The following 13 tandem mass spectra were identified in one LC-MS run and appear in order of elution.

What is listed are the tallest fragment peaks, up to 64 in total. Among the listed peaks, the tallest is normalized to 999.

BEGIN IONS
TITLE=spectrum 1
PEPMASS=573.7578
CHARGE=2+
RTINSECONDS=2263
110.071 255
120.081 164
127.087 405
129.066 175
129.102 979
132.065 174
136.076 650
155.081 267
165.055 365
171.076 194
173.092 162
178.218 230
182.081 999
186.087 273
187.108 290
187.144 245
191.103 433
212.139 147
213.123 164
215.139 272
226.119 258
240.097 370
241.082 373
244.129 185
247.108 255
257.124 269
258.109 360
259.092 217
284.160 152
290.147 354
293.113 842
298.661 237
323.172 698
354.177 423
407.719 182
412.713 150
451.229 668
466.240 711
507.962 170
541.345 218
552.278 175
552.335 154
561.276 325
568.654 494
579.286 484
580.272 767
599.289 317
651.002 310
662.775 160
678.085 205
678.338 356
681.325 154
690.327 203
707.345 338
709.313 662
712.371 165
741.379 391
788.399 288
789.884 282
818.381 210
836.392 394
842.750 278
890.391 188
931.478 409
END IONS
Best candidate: QQPPQQEEY
Confidence: secure
Modifications: none | Calculated monoisotopic mass: 1145.4989 Da | Bonds covered: 7 of 8 | Observed mass: 1145.501 Da | Residues the ladder does not order: none
Annotation: y1 (182.08); y7 (890.39); b2 (257.12); b3 (354.18); b4 (451.23); b5 (579.29); b6 (707.35); b7 (836.39); y2-18 (293.11); b2-17 (240.10); b5-18 (561.28); b7-18 (818.38); int QPP (323.17); int PPQQE (580.27); int PPQQEE (709.31); imm(Y) (136.08)

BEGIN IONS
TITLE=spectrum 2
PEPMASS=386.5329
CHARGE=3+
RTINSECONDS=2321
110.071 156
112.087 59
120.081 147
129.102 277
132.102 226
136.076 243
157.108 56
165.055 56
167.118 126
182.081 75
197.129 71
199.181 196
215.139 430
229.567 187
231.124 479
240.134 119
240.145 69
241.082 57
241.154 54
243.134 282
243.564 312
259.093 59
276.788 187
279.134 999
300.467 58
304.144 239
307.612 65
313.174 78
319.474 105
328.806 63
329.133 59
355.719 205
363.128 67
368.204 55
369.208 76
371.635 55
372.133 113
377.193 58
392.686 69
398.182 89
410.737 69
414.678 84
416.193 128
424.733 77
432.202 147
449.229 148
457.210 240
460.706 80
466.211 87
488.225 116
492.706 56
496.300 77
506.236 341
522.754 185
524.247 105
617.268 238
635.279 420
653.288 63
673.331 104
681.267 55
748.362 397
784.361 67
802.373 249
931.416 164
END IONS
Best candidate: LLEEEIQHF
Confidence: probable
Other possibilities: IELPYHGESI [outside chance]
Modifications: none | Calculated monoisotopic mass: 1156.5764 Da | Bonds covered: 4 of 8 | Observed mass: 1156.577 Da | Residues the ladder does not order: E5-F9
Annotation for the leading candidate: y5 (673.33); y6 (802.37); y7 (931.42); y7^2 (466.21); y8^2 (522.75); y6-18 (784.36); y6-18^2 (392.69); y7-18^2 (457.21); a2 (199.18); imm(H) (110.07); imm(F) (120.08)

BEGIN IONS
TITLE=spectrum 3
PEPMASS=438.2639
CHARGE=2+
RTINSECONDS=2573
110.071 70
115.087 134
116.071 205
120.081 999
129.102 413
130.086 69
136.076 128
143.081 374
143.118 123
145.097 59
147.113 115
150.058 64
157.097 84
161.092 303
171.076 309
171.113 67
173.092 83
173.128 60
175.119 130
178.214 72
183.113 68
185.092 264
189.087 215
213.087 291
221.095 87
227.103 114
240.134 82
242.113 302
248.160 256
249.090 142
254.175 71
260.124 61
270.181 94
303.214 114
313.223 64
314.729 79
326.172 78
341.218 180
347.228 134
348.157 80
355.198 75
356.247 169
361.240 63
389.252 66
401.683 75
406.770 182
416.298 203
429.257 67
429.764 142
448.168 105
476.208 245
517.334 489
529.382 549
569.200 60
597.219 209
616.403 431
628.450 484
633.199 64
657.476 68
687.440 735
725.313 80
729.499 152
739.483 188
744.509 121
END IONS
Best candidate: STAVGLVTK
Confidence: secure
Modifications: none | Calculated monoisotopic mass: 874.5124 Da | Bonds covered: 6 of 8 | Observed mass: 874.513 Da | Residues the ladder does not order: S1-T2, G5-L6
Annotation: y1 (147.11); y2 (248.16); y3 (347.23); y5 (517.33); y6 (616.40); y7 (687.44); b2 (189.09); b3 (260.12); y1-18 (129.10); y1-17 (130.09); b2-18 (171.08); b3-18 (242.11); a2 (161.09); precursor-18^2 (429.26); int VGL (270.18); int AVGL (341.22)

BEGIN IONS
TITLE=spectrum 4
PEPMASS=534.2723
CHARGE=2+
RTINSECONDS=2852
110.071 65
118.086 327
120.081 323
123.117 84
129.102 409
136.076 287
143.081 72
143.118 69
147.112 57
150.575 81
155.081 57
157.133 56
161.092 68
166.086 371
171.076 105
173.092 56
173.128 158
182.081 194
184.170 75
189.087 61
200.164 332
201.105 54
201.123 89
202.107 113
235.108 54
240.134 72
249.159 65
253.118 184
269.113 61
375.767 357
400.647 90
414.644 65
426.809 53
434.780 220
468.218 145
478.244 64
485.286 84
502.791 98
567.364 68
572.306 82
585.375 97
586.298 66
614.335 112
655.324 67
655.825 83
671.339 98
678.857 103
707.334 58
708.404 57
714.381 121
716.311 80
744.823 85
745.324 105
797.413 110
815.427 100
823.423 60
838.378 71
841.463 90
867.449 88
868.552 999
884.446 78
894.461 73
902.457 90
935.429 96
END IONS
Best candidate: KQNITETSF
Confidence: probable
Modifications: none | Calculated monoisotopic mass: 1066.5295 Da | Bonds covered: 3 of 8 | Observed mass: 1066.530 Da | Residues the ladder does not order: K1-E6
Annotation: y1 (166.09); y2 (253.12); b6 (714.38); b7 (815.43); b8 (902.46); y2-18 (235.11); b2-17 (240.13); b7-18 (797.41); b8-18 (884.45); imm(F) (120.08)

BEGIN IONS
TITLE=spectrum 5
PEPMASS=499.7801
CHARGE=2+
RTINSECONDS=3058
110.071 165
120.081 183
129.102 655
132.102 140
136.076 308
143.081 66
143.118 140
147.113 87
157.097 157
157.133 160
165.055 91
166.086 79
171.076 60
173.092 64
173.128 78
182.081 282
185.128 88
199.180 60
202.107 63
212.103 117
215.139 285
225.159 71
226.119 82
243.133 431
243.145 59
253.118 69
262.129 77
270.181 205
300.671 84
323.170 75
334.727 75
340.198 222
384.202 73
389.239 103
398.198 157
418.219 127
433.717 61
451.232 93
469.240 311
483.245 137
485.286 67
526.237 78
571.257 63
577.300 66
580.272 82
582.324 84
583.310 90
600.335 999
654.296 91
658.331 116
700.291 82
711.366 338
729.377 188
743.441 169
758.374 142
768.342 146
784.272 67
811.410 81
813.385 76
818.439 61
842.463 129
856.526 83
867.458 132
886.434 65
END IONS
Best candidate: GVIEPNKEL
Confidence: secure
Modifications: none | Calculated monoisotopic mass: 997.5444 Da | Bonds covered: 5 of 8 | Observed mass: 997.546 Da | Residues the ladder does not order: G1-V2, P5-N6, K7-E8
Annotation: y1 (132.10); y3 (389.24); y5 (600.34); y5^2 (300.67); y6 (729.38); y7 (842.46); b2 (157.10); b3 (270.18); b8 (867.46); y2-18 (243.13); y5-18 (582.32); y5-17 (583.31); y6-18 (711.37); a2 (129.10); int PNK (340.20); int EPNK (469.24)

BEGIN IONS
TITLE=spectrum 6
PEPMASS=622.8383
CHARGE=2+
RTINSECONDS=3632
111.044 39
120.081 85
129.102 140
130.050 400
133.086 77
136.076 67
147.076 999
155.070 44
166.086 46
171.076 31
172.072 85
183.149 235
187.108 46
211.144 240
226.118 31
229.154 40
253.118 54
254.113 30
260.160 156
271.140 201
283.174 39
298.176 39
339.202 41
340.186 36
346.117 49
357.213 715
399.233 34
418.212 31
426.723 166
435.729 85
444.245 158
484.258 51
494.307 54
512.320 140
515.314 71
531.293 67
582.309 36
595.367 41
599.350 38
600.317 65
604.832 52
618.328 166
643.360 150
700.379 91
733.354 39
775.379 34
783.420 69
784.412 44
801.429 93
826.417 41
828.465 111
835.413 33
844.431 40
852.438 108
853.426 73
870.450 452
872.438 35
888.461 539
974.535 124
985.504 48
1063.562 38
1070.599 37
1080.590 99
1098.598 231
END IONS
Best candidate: NGVKIMGTSPLQ
Confidence: secure
Modifications: none | Calculated monoisotopic mass: 1243.6595 Da | Bonds covered: 10 of 11 | Observed mass: 1243.662 Da | Residues the ladder does not order: N1-G2
Annotation: y1 (147.08); y2 (260.16); y3 (357.21); y4 (444.25); y7 (733.35); y9 (974.54); b2 (172.07); b3 (271.14); b4 (399.23); b5 (512.32); b6 (643.36); b7 (700.38); b8 (801.43); b9 (888.46); b11 (1098.60); y1-17 (130.05); y3-18 (339.20); y3-17 (340.19); b3-17 (254.11); b5-18 (494.31); b8-18 (783.42); b9-18 (870.45); b9-18^2 (435.73); b10-18^2 (484.26); b11-18 (1080.59); a11 (1070.60); int PL-28 (183.15); int PL (211.14); int SPL (298.18)

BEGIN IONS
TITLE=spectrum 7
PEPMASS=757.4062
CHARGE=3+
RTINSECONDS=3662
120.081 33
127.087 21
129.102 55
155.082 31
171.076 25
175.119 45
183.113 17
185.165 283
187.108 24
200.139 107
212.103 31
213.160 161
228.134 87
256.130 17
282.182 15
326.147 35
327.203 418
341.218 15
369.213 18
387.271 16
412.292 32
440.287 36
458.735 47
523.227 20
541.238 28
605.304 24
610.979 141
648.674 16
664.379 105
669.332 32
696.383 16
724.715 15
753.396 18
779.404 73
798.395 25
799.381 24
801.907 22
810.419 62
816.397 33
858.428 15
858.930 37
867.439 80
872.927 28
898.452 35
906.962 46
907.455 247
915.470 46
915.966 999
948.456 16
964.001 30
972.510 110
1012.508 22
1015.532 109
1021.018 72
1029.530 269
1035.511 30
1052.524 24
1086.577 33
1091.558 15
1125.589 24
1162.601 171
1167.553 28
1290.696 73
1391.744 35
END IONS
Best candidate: VINLPNNNTKFVHDNYVIR
Confidence: secure
Modifications: none | Calculated monoisotopic mass: 2269.1967 Da | Bonds covered: 15 of 18 | Observed mass: 2269.197 Da | Residues the ladder does not order: V1-I2, N15-Y16, V17-I18
Annotation: y1 (175.12); y3 (387.27); y5 (664.38); y6 (779.40); y7^2 (458.74); y8 (1015.53); y9 (1162.60); y10 (1290.70); y11 (1391.74); y12^2 (753.40); y13^2 (810.42); y14^2 (867.44); y15^2 (915.97); y16^2 (972.51); y16^3 (648.67); y17^2 (1029.53); b2 (213.16); b3 (327.20); b4 (440.29); y7-18 (898.45); y13-17^2 (801.91); y14-18^2 (858.43); y14-17^2 (858.93); y15-18^2 (906.96); y15-17^2 (907.46); y16-17^2 (964.00); y17-17^2 (1021.02); a2 (185.17); a4 (412.29); int IN-28 (200.14); int PN (212.10); int IN (228.13); int PNN (326.15); int INL (341.22); int PNNNT (541.24); int PNNNTK (669.33); imm(F) (120.08)

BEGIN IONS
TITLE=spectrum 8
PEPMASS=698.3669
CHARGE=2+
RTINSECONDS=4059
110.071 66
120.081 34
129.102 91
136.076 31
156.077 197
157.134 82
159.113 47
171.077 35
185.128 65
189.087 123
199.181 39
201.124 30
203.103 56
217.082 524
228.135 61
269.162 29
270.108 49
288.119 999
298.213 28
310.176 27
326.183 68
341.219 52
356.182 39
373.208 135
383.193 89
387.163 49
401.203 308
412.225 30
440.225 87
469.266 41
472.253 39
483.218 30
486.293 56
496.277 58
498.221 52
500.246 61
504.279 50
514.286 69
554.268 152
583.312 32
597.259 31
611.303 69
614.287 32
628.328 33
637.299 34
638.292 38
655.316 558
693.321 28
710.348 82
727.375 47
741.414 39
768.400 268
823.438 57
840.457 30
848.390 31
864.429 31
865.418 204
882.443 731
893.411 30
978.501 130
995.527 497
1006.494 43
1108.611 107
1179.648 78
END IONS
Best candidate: SEALLNITNNGIH
Confidence: secure
Modifications: none | Calculated monoisotopic mass: 1394.7154 Da | Bonds covered: 11 of 12 | Observed mass: 1394.719 Da | Residues the ladder does not order: S1-E2
Annotation: y1 (156.08); y2 (269.16); y3 (326.18); y4 (440.23); y5 (554.27); y6 (655.32); y7 (768.40); y8 (882.44); y9 (995.53); y10 (1108.61); y11 (1179.65); b2 (217.08); b3 (288.12); b4 (401.20); b5 (514.29); b6 (628.33); b7 (741.41); y6-18 (637.30); y6-17 (638.29); y8-18 (864.43); y8-17 (865.42); y9-17 (978.50); b3-18 (270.11); b4-18 (383.19); b5-18 (496.28); b6-17 (611.30); a2 (189.09); a4 (373.21); a5 (486.29); int AL-28 (157.13); int AL (185.13); int LN (228.14); int ALL (298.21); int LLN (341.22); int TNNG (387.16); imm(H) (110.07)

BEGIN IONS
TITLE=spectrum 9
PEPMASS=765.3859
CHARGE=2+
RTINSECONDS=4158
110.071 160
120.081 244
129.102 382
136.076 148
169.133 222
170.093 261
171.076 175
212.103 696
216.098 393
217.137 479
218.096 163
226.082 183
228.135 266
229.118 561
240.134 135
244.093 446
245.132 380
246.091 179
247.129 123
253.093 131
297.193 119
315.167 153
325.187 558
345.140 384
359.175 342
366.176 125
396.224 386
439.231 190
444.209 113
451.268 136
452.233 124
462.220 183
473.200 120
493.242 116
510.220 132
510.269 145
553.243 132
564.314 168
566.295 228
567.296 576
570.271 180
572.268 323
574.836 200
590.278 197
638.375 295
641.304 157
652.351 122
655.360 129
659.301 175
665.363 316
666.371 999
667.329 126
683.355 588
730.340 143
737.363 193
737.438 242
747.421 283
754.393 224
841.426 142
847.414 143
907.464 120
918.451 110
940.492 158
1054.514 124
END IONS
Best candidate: LMNPNIASVQTNEV
Confidence: secure
Modifications: none | Calculated monoisotopic mass: 1528.7555 Da | Bonds covered: 9 of 13 | Observed mass: 1528.757 Da | Residues the ladder does not order: L1-M2, P4-N5, T11-N12, E13-V14
Annotation: y2 (247.13); y4 (462.22); y5 (590.28); y8 (847.41); b2 (245.13); b3 (359.18); b5 (570.27); b6 (683.36); b7 (754.39); b8 (841.43); b9 (940.49); y2-18 (229.12); y4-18 (444.21); y5-18 (572.27); b5-17 (553.24); b7-17 (737.36); a2 (217.14); a6 (655.36); int SVQ (315.17); int PNI (325.19); int TNE (345.14); int PNIA (396.22); int NPNI (439.23); int QTNE (473.20)

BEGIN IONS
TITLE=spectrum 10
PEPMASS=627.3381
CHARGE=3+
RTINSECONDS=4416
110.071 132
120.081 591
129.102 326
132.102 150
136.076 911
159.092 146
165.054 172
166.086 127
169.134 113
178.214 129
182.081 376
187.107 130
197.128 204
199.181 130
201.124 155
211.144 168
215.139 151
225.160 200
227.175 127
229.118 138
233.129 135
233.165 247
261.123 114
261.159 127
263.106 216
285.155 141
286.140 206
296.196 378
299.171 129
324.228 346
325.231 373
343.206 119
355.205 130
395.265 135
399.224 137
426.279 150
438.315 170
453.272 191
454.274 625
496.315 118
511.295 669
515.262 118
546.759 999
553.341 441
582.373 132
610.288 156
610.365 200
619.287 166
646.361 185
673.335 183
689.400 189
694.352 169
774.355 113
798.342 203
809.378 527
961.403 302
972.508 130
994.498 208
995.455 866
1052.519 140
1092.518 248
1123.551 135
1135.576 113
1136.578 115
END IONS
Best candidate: LDHPIIPADYVAIKAPM(+15.99)
Confidence: probable
Modifications: oxidation on M17 | Calculated monoisotopic mass: 1878.9914 Da | Bonds covered: 6 of 16 | Observed mass: 1878.992 Da | Residues the ladder does not order: L1-D2, H3-I6, P7-D9, A12-A15, P16-M17
Annotation: y2 (263.11); y6 (646.36); b2 (229.12); b6 (689.40); b9 (972.51); b10 (1135.58); a2 (201.12); imm(H) (110.07); imm(Y) (136.08); b10 iso1 (1136.58)
Probable second peptide in the scan: YPWDLQDRY (2+, m/z 628.29): y1 (182.08); b2 (261.12); y5 (694.35); y6 (809.38); y7 (995.46); y8 (1092.52)

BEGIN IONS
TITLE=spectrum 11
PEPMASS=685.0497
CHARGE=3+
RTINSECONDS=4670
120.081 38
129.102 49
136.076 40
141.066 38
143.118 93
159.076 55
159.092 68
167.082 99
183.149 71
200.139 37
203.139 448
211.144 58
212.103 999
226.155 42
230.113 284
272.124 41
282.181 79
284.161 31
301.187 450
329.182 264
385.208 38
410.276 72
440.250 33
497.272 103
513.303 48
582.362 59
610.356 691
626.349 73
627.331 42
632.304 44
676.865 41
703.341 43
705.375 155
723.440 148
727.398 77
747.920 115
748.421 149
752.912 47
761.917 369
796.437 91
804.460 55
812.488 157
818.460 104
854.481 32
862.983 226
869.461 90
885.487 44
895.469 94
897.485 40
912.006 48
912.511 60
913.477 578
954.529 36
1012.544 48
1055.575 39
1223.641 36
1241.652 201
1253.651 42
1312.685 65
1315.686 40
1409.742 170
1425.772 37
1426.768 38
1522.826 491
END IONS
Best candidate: ASAVPLAKTDTWPKDVGILA
Confidence: secure
Modifications: none | Calculated monoisotopic mass: 2052.1255 Da | Bonds covered: 10 of 19 | Observed mass: 2052.127 Da | Residues the ladder does not order: A1-S2, P5-A7, T9-D10, P13-G17, L19-A20
Annotation: y2 (203.14); y8 (812.49); y12 (1315.69); y16^2 (862.98); y17^2 (912.51); b2 (159.08); b3 (230.11); b4 (329.18); b7 (610.36); b10 (954.53); b11 (1055.58); b12 (1241.65); b17^2 (869.46); y13-18 (1425.77); y13-17 (1426.77); b2-18 (141.07); b3-18 (212.10); b12-18 (1223.64); a4 (301.19); a7 (582.36); int PL-28 (183.15); int AK (200.14); int PL (211.14); int PK (226.16); int DVG (272.12); int PLA (282.18); int DVGI (385.21); int PLAK (410.28); int PKDV (440.25); int PKDVG (497.27); int PLAKTD (626.35); imm(W) (159.09)

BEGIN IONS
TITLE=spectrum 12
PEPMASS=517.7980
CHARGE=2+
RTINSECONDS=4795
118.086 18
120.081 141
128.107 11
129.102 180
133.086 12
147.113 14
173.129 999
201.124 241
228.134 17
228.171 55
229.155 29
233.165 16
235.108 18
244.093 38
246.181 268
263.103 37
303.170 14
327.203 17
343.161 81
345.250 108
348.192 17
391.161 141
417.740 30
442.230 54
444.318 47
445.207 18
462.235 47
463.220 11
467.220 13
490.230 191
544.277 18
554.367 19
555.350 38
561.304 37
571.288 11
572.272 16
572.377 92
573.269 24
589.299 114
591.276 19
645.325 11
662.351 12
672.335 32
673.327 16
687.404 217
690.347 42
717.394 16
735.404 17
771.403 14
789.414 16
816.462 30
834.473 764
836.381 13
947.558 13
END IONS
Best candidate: SLFDQVVKV
Confidence: secure
Modifications: none | Calculated monoisotopic mass: 1033.5808 Da | Bonds covered: 8 of 8 | Observed mass: 1033.581 Da | Residues the ladder does not order: none
Annotation: y1 (118.09); y2 (246.18); y3 (345.25); y4 (444.32); y5 (572.38); y6 (687.40); y7 (834.47); y7^2 (417.74); y8 (947.56); b2 (201.12); b3 (348.19); b4 (463.22); b5 (591.28); b6 (690.35); b7 (789.41); y2-18 (228.17); y2-17 (229.16); y5-17 (555.35); y7-18 (816.46); b4-18 (445.21); b5-18 (573.27); b6-18 (672.34); b7-18 (771.40); a2 (173.13); a6 (662.35); int QV (228.13); int FD-28 (235.11); int DQ (244.09); int FD (263.10); int QVV (327.20); int DQV (343.16); int FDQ (391.16); int DQVV (442.23); int FDQV (490.23); imm(F) (120.08)

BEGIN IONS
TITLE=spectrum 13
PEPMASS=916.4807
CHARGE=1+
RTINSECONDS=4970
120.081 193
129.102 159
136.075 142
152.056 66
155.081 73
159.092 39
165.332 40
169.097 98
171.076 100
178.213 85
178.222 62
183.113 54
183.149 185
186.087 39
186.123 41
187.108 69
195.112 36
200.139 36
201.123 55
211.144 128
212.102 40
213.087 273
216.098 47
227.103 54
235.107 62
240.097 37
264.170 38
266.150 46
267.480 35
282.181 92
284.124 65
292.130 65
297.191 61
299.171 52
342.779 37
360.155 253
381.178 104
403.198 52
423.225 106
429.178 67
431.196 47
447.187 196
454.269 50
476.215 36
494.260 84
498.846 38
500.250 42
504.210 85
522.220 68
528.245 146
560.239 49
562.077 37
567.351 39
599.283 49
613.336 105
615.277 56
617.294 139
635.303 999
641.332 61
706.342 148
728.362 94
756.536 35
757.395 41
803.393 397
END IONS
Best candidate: IPAPDFSGL
Confidence: secure
Modifications: none | Calculated monoisotopic mass: 915.4702 Da | Bonds covered: 6 of 8 | Observed mass: 915.473 Da | Residues the ladder does not order: P4-D5, G8-L9
Annotation: y4 (423.23); y6 (635.30); y7 (706.34); y8 (803.39); b2 (211.14); b3 (282.18); b5 (494.26); b6 (641.33); b7 (728.36); y6-18 (617.29); a2 (183.15); a6 (613.34); int PA (169.10); int PD (213.09); int FS (235.11); int PAP (266.15); int APD (284.12); int FSG (292.13); int PDF (360.16); int PAPD (381.18); int APDF (431.20); int PDFS (447.19); int PDFSG (504.21); int PAPDF (528.25); int PAPDFS (615.28); imm(F) (120.08)

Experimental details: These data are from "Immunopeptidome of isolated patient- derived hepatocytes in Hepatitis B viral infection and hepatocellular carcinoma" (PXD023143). Sample source (organism): Homo sapiens. Enzyme: none (no digestion step). Instrument = Orbitrap Fusion Lumos; fragmentation = HCD.